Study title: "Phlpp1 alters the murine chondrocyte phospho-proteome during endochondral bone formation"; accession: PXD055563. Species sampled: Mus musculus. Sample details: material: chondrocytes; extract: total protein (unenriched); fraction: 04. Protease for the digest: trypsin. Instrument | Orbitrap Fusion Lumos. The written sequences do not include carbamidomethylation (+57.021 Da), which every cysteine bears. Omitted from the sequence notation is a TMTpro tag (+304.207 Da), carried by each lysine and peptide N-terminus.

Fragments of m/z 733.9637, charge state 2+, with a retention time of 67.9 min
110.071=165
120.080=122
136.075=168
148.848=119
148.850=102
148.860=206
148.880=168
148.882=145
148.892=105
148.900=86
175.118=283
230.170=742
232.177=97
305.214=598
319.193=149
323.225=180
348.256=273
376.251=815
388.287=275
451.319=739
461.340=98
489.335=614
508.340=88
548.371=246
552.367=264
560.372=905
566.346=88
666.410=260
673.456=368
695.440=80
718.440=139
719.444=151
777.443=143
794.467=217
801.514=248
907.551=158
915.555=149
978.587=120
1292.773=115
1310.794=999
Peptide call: ALALQNTK
P(correct): 0.99
Theoretical neutral mass: 1465.9114 Da | Error: +1.0 ppm | Explained intensity: 54% | Backbone bonds with an ion: 7 of 7 | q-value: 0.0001 | Precursor neutral mass: 1465.913 Da | Order not fixed by the main ion series: none
Fragment ions: b3 at 560.37, b1 at 376.25, y1 at 451.32, b2 at 489.34, cleaved tag at 305.21, b4 at 673.46, a1 at 348.26, y2 at 552.37, y3 at 666.41, b5 at 801.51, y4 at 794.47, y5 at 907.55, b6 at 915.56, y4-NH3 at 777.44, y6 at 978.59, a2 at 461.34